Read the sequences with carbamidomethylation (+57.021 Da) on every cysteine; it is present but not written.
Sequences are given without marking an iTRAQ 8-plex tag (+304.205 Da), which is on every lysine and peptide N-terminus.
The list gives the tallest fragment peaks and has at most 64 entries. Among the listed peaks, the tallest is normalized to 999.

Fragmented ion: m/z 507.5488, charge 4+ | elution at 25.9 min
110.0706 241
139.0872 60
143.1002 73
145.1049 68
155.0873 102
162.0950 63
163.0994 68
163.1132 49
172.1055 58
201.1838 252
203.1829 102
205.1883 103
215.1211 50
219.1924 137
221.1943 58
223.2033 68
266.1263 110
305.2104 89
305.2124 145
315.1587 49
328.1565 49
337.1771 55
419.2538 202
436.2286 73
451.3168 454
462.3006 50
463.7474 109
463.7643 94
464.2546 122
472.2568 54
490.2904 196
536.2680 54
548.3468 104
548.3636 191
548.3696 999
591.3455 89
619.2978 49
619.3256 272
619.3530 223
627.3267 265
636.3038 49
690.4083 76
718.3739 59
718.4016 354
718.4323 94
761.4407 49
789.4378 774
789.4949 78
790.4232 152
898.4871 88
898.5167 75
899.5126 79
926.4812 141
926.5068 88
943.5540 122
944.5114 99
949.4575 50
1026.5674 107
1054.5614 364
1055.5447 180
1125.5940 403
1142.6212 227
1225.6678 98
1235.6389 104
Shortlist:
1. NAEVAHQAQLIPK: 99%
Mods: only the fixed ones; Theoretical neutral mass: 2026.1785 Da; Error: -6.1 ppm; Organism: Felis catus; Measured neutral mass: 2026.166 Da
Labelled peaks:
* 110.07 = imm. H
* 266.13 = int(HQ)
* 305.21 = intact tag
* 419.25 = b1
* 436.23 = int(VAHQ)
* 451.32 = y1
* 462.30 = a2
* 463.75 = b6++
* 490.29 = b2
* 548.37 = y2
* 591.35 = a3
* 619.33 = b3
* 627.33 = b9++
* 690.41 = a4
* 718.40 = b4
* 761.44 = a5
* 789.44 = b5
* 926.51 = b6
* 1054.56 = b7
* 1125.59 = b8
* 1235.64 = b9-H2O

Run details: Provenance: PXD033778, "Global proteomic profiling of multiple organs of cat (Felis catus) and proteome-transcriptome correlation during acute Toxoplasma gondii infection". The material is from Felis catus. Conditions of this sample: time: 7 days post-infection. Proteolysis: trypsin. The mass spectrometer used for acquisition was TripleTOF 5600.